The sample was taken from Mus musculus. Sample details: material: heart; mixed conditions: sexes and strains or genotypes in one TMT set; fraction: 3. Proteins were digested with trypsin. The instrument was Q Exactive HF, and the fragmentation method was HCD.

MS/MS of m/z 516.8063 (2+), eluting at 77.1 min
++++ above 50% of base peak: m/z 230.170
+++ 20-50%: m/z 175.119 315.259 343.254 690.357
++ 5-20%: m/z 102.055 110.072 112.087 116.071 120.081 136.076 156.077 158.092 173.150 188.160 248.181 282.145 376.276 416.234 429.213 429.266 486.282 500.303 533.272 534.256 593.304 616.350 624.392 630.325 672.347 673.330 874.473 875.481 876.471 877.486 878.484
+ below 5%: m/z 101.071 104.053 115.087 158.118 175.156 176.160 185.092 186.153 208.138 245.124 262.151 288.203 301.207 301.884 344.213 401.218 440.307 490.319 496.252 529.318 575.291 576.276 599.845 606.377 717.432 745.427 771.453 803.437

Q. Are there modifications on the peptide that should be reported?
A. Yes. The peptide carries the following: a TMT 6/10/11-plex tag on the N-terminus.

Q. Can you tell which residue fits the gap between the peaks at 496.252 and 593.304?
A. gap=97.052; residue=proline (P); residue mass=97.053

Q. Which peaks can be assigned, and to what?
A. {"175.119": "y1 +R", "262.151": "y2 +S", "496.252": "y4 +SF", "593.304": "y5 +P", "690.357": "y6 +P", "343.254": "b1 +[TMT6plex]-L", "440.307": "b2 +P", "624.392": "b4 +PS", "771.453": "b5 +F", "158.092": "y1-NH3", "245.124": "y2-NH3", "575.291": "y5-H2O", "576.276": "y5-NH3", "672.347": "y6-H2O", "673.330": "y6-NH3", "606.377": "b4-H2O", "315.259": "a1", "282.145": "PPS internal", "429.213": "PPSF internal", "112.087": "immonium R-NH3", "120.081": "immonium F", "230.170": "whole tag"}

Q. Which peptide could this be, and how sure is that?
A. [TMT6plex]-LPPSFSR
Confidence: very strong

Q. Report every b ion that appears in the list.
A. b1, b2, b4 and b5.